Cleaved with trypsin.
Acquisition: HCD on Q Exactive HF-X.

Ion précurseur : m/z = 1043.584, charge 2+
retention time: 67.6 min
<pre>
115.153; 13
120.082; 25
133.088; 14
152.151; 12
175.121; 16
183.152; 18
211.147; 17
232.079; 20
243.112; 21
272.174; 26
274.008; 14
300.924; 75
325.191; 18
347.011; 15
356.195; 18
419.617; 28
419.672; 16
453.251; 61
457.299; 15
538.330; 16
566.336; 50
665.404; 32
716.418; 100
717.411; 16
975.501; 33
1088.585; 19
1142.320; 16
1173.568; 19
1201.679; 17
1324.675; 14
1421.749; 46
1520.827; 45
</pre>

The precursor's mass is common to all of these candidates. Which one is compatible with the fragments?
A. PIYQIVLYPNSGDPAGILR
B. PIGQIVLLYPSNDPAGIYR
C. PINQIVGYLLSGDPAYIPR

Candidate C: PINQIVGYLLSGDPAYIPR.

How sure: 99%
Fragment matches:
  175.12 y1
  272.17 y2
  716.42 y6
  975.50 y9
  1088.59 y10
  1201.68 y11
  1421.75 y13
  1520.83 y14
  211.15 b2
  325.19 b3
  453.25 b4
  566.34 b5
  665.40 b6
  183.15 a2
  243.11 int(NQ)
  356.20 int(INQ)